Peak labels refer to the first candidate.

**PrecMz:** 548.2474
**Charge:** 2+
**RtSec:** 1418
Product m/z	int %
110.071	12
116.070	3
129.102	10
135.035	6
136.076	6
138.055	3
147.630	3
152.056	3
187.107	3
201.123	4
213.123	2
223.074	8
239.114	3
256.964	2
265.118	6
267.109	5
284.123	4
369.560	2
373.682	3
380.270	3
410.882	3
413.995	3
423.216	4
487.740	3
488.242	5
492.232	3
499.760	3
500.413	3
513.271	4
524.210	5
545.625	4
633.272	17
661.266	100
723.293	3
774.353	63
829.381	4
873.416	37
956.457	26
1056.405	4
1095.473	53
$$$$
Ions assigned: 223.07 (y2 +TC); 829.38 (y8); 267.11 (b2 +HE); 524.21 (b5 +AEG); 661.27 (b6 +H); 774.35 (b7 +I); 873.42 (b8 +V); 487.74 (b9 2+ +T); 956.46 (b9-H2O); 239.11 (a2); 633.27 (a6); 201.12 (int(VT)); 110.07 (imm H)
Proposed sequence: HEAEGHIVTC (confidence 98%)
Chemical formula: C45H70N14O16S
Calculated monoisotopic mass: 1094.4815 Da
Backbone bonds with an ion: 6 of 9
Source protein: Small nuclear ribonucleoprotein Sm D3 (SNRPD3, P62318)
Location: 11-20
Measured neutral mass: 1094.480 Da

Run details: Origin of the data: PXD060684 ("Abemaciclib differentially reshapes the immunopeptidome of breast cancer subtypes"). Organism(s): Homo sapiens. Recorded for this sample: strain: CAMA-1; material: cell line; health: breast adenocarcinoma (HR+); treatment: abemaciclib. These are peptides measured without any protease digest. Mass spectrometer used: LTQ FT.